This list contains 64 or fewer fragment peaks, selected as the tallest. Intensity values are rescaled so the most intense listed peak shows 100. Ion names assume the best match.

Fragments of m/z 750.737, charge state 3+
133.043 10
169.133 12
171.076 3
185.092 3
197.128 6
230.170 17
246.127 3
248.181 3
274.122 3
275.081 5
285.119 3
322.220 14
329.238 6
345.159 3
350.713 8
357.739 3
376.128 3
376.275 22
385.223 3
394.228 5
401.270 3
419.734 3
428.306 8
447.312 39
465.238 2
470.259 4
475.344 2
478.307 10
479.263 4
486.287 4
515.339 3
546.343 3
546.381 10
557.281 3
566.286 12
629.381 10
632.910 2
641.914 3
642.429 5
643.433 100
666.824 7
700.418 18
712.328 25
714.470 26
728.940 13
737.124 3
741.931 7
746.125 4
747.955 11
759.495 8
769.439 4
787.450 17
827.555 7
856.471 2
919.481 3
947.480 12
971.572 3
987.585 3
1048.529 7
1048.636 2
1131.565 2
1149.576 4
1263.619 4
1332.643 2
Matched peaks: 133.043 C(cam) immonium | 169.133 int(PV-CO) | 197.128 int(PV) | 230.170 whole tag | 246.127 int(C[+57.0215]L-CO) | 274.122 int(C[+57.0215]L) | 275.081 int(NC[+57.0215]) | 322.220 y4++ | 329.238 b1 | 345.159 int(C[+57.0215]LA) | 357.739 y5++ | 376.128 int(TNC[+57.0215]) | 376.275 y1 | 428.306 b2 | 447.312 y2 | 515.339 b3 | 546.381 y3 | 629.381 b4 | 643.433 y4 | 700.418 b5 | 714.470 y5 | 769.439 b6-H2O | 787.450 b6 | 827.555 y6 | 919.481 a7 | 947.480 b7 | 987.585 y7 | 1048.529 b8 | 1131.565 b9-H2O | 1149.576 b9 | 1263.619 b10
Shortlist:
#1 [+229.1629]-VVSNASC[+57.0215]TTNC[+57.0215]LAPVAK[+229.1629] 99%
Formula: C89[13C]8H166N24[15N]2O30S2 | Observed mass: 2249.189 Da | Termini: one end was not made by the enzyme | Stretches of unproven order: none

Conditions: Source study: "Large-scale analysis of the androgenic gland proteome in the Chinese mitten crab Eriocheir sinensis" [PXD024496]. The sample material stems from Eriocheir sinensis. Androgenic glands ground in liquid nitrogen, sonicated in lysis buffer, proteins digested; peptides likely fractionated and analysed by LC-MS/MS on a Q Exactive HF. Sample details: material: androgenic gland. Proteins were proteolysed with trypsin. Instrument = Q Exactive HF; fragmentation = HCD.